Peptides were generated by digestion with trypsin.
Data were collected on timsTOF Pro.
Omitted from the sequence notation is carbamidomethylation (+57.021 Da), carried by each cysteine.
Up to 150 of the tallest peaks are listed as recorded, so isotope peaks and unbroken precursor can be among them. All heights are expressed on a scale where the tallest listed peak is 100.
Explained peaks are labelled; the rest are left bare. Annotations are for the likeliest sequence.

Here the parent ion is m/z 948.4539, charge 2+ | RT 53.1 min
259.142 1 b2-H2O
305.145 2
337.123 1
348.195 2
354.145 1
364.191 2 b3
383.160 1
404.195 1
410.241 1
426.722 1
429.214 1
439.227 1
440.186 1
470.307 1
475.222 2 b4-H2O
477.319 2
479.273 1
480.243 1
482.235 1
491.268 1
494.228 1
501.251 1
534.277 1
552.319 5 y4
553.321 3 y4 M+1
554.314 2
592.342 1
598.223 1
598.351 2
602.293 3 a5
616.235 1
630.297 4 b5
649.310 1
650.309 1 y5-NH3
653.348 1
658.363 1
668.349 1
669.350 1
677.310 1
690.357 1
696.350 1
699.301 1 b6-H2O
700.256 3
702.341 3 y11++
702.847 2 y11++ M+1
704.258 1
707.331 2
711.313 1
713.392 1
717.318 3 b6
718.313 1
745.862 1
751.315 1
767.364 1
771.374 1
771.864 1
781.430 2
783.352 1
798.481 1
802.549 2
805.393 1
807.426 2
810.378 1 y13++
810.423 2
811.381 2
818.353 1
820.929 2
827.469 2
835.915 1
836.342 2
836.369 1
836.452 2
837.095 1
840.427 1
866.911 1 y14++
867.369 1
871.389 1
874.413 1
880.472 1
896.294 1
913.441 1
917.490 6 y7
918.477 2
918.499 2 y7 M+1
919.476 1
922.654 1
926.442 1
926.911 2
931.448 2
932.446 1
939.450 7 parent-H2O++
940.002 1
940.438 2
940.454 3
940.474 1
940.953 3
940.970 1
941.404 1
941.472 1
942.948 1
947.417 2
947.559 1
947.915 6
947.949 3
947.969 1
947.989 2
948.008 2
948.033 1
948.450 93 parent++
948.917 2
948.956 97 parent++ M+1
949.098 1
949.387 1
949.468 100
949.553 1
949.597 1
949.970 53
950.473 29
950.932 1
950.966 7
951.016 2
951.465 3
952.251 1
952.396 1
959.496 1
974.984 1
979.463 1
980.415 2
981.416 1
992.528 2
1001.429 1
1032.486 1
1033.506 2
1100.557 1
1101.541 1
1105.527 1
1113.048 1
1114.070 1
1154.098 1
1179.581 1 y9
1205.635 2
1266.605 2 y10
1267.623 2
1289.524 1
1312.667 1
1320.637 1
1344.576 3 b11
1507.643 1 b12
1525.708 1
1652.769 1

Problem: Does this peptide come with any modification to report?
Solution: No modifications to list.

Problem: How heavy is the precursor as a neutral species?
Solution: The m/z less the proton mass (1.00728), all multiplied by 2, is 1894.893 Da.

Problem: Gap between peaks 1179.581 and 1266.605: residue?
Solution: gap=87.024; residue=serine (S); residue mass=87.032

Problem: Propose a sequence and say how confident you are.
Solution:
* YLSEHSFDHLDYLTR, 0.99

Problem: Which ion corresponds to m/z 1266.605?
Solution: mz=1266.605; ion=y10; description=the last 10 residues (SFDHLDYLTR), charge 1+